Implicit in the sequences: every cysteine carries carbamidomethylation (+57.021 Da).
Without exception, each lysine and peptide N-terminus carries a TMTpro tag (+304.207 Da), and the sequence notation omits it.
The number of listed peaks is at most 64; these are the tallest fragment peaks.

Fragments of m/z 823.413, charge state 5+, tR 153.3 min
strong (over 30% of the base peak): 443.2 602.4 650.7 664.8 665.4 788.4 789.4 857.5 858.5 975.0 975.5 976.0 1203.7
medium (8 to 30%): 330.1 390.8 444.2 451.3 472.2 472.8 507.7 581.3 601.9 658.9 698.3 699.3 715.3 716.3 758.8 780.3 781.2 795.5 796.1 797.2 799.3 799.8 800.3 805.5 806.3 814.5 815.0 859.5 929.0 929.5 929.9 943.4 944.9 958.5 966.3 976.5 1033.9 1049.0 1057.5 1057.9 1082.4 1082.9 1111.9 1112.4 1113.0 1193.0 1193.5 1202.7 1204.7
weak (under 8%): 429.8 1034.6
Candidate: EM(ox)AQYASNITSVLCQFPSQQ(deam)IANILDSHAATLNR
Chance of being right: 20%
Competing matches: EM(ox)AQYASNITSVLCQFPSQQIAN(deam)ILDSHAATLNR, 20%; EM(ox)AQYASNITSVLCQFPSQ(deam)QIANILDSHAATLNR, 20%; EM(ox)AQYASNITSVLCQFPSQQIANILDSHAATLN(deam)R, 15%
Measured neutral mass: 4112.029 Da
Peaks accounted for (first sequence):
- y18++, 975.5
- y18+++, 650.7
- y19++, 1049.0
- y20++, 1113.0
- y21++, 1193.0
- y25+++, 929.5
- b2+, 581.3
- b4+, 780.3
- b5+, 943.4
- b4+ M+1, 781.2

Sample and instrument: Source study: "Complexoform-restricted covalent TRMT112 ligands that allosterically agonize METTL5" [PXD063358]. Sample from Homo sapiens. The sample: strain: Ramos; material: cells; extract: streptavidin enrichment of probe-labelled proteins (protein-directed ABPP); method: TMT multiplex, MS3, Orbitrap; multiplexed conditions: DMSO or competitors FWG-1A, FWG-1B, FWG-2A, FWG-2B (50 µM, 3 h) followed by alkyne probes FWG-3A, FWG-3B, FWG-4A, FWG-4B (10 µM, 1 h); fraction: 10. Digestion enzyme: trypsin. Frag. method: CID. Fragment tolerance: 0.5 m/z.